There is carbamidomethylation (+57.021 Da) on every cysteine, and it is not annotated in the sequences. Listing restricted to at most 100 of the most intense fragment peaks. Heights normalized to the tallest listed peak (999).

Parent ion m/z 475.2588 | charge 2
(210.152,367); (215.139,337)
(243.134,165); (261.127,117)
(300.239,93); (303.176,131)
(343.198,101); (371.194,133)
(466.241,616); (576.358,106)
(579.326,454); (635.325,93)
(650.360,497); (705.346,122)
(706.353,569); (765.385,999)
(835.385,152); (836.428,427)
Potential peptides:
1) LADAIYAGR: confident
Elemental formula: C42H68N12O13 | Calculated mass: 948.5029 Da | Mass error: +0.2 ppm | Observed mass: 948.503 Da | Order taken from the database: A7-R9
Peak annotations:
303.176	y_3
343.198	a_4
371.194	b_4
466.241	y_4
579.326	y_5
650.360	y_6
765.385	y_7
836.428	y_8

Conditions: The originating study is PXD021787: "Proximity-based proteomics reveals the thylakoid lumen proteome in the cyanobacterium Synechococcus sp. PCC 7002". The study covers Synechococcus sp. and Picosynechococcus sp. PCC 7002. Recorded for this sample: strain: PCC 7002; material: cells; medium: A+ medium, 37 °C, continuous light; treatment: biotin-phenol 2.5 mM 30 min then H2O2 10 mM 1 min (APEX2 labelling); extract: streptavidin enrichment of biotinylated proteins, on-bead trypsin digest. Digestion: trypsin. Data were collected on Q Exactive HF-X. Charge deconvolution was applied to those fragments whose charge was readable.